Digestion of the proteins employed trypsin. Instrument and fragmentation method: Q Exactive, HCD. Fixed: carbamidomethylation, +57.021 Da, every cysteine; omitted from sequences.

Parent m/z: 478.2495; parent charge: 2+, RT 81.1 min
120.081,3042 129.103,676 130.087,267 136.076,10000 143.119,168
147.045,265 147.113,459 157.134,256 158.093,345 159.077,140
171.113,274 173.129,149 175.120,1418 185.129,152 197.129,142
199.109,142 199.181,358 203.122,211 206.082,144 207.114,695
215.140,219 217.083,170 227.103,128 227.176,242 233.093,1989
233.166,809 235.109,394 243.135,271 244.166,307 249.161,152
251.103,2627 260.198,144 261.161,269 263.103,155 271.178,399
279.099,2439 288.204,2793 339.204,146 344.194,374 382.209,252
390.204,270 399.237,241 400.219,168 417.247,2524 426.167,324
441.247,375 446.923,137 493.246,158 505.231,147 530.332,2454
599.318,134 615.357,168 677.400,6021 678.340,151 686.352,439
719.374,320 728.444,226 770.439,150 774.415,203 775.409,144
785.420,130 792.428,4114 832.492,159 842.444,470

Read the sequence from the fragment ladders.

With m/z 478.2495 and charge 2+, the precursor has a neutral mass of 954.484 Da.

Here is the y series, read from the C-terminus and starting from water plus a proton (19.018):
y1 175.120: +156.102 = R
y2 288.204: +113.084 = L/I
y3 417.247: +129.043 = E
y4 530.332: +113.085 = L/I
y5 677.400: +147.068 = F
y6 792.428: +115.028 = D
Step from the final y ion to the whole peptide (MH+): 163.06 = Y

b ions, from the N-terminus, starting at a proton (1.007):
b2 279.099: +278.092 = a gap that fits D + Y, or F + M, or M + M(+15.99) (order open)
b3 426.167: +147.068 = F

The assignment is YDFIEIR, and calculation gives its mass as 954.481 Da. The mass differences alone cannot distinguish L from I.

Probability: 0.99
What each peak is: y1 (175.120), y2 (288.204), y3 (417.247), y4 (530.332), y5 (677.400), y5^2+ (339.204), y6 (792.428), b2 (279.099), b3 (426.167), y1-NH3 (158.093), y2-NH3 (271.178), y3-H2O (399.237), y3-NH3 (400.219), y6-H2O (774.415), a2 (251.103), internal IE-CO (215.140), internal FI-CO (233.166), internal DF-CO (235.109), internal IE (243.135), internal FI (261.161), internal DF (263.103), internal FIE (390.204), internal DFIE (505.231), imm F (120.081), imm Y (136.076)